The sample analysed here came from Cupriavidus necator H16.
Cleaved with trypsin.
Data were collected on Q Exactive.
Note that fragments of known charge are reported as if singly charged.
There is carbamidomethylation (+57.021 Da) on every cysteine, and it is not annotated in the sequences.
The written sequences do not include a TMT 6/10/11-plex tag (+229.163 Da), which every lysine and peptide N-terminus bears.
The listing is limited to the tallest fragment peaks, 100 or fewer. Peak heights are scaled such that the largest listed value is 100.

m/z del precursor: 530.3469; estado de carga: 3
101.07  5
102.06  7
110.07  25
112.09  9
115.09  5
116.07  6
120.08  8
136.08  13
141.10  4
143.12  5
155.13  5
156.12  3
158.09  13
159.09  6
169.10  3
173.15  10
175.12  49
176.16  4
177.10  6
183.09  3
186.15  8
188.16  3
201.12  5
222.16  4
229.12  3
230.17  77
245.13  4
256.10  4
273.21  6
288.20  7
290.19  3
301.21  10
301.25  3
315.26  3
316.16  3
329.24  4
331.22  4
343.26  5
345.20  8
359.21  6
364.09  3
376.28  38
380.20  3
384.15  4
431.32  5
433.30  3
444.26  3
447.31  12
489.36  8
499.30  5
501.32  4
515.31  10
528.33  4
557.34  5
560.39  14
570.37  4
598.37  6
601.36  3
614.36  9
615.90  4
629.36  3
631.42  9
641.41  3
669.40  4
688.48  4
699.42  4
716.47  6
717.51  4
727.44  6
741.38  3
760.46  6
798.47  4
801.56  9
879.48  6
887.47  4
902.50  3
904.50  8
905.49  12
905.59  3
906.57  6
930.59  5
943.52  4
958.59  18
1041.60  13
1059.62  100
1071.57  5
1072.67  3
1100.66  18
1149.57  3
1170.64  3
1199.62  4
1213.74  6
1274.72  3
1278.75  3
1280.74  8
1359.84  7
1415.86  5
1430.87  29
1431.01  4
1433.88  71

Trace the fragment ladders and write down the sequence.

The neutral mass calculated from the precursor m/z 530.3469 and charge 3+ is 1588.019 Da.

y series | from C-terminus | start H2O + H+ (19.018):
y1 376.28: +357.26 = K(+229.16)
y2 489.36: +113.08 = L/I
y3 560.39: +71.03 = A
y4 631.42: +71.03 = A
y5 760.46: +129.04 = E
Delta mass, final y ion to intact peptide (MH+): 828.57 = a gap, left open

b series (read from the N-terminus; start 1.007, a proton):
b1 359.21: +358.20 = E with the terminal +229.16
b2 716.47: +357.26 = K(+229.16)
b4 958.59: +242.12 = possibly E + L/I, or N + Q
b6 1100.66: +142.07 = a mass that would fit A + A
b7 1213.74: +113.08 = L/I
Beyond the last b ion, up to the whole peptide (MH+, less water): 357.28 = K(+229.16)

Between the cleavages of b 716.47 and y 760.46, by the precursor mass: 113.10 = L/I

Matched peptide: EKIEAAIK. Calculated mass: 1588.017 Da. The steps do not tell L from I, so the letters chosen there are not shown by the ladders.

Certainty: very strong
Peak annotations: y1 = 376.28; b4 = 958.59; b6 = 1100.66; y3 = 560.39; b5²⁺ = 515.31; y4 = 631.42; a3 = 801.56; y2 = 489.36; b2 = 716.47; b7-H2O²⁺ = 598.37; y5 = 760.46; b1 = 359.21; b7 = 1213.74; a4 = 930.59; a2 = 688.48; y7²⁺ = 615.90; a1 = 331.22; a6 = 1072.67